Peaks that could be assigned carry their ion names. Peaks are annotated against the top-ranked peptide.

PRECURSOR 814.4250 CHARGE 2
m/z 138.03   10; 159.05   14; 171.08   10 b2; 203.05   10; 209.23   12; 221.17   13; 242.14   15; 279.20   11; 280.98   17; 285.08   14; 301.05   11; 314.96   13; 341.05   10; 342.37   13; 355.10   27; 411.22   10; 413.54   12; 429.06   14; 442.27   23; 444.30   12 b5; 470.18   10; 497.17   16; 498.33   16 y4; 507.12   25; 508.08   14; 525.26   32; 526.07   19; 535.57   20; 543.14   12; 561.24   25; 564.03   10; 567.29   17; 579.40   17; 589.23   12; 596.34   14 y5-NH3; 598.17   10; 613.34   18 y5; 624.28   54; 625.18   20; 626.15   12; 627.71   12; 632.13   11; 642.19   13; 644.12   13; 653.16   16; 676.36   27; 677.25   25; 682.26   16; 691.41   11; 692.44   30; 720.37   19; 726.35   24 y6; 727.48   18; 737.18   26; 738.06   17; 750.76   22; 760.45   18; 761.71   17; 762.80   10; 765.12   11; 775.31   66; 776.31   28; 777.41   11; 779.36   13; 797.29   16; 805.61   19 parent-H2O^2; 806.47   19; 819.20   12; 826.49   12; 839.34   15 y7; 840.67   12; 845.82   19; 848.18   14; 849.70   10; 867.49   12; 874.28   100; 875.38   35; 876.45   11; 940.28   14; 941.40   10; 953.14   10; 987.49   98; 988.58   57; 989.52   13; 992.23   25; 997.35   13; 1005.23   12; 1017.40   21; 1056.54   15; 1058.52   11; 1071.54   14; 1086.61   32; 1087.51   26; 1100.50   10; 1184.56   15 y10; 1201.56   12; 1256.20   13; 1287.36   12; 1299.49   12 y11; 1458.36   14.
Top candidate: GLGTDEDTIIDIVTR(+10)
Est. probability: 85%
Precursor mass error: +0.9 ppm | Order taken from the database: G1-L2, G3-T4, E6-T8, I12-R15

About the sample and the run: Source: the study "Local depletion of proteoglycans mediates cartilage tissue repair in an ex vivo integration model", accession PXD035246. The sample derives from Sus scrofa domesticus. Proteolysis was carried out with trypsin. How were the spectra acquired? On Orbitrap Fusion Lumos, using HCD. Fragment tolerance: 0.5 m/z.